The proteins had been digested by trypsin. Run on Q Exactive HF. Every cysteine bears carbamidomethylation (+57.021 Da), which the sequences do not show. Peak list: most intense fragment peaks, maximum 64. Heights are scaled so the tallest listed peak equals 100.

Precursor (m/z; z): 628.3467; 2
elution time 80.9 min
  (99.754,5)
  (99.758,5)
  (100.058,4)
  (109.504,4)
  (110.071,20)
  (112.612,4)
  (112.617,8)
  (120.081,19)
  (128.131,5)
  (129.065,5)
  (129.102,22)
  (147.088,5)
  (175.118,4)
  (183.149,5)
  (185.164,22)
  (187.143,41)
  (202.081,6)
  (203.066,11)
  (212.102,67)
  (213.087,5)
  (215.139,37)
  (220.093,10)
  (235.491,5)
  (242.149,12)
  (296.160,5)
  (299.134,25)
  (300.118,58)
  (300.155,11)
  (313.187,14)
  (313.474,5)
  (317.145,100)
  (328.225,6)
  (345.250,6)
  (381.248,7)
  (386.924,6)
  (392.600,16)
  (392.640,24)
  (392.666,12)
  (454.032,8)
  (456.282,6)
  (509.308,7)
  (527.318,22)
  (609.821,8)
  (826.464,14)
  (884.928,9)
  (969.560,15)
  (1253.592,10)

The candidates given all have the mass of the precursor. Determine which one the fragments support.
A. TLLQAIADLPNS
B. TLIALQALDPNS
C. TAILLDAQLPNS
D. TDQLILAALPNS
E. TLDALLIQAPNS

Candidate A. Matching the b and y ions to the spectrum gives 7 for A, 4 for B, 3 for C, 3 for D and 3 for E.

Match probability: 99%
Annotated peaks:
187.143  a2
202.081  y2-H2O
203.066  y2-NH3
212.102  int. PN
215.139  b2
220.093  y2
242.149  int. LQ
299.134  y3-H2O
300.118  y3-NH3
300.155  int. IAD
313.187  int. LQA
317.145  y3
328.225  b3
456.282  b4
509.308  b5-H2O
527.318  b5
826.464  b8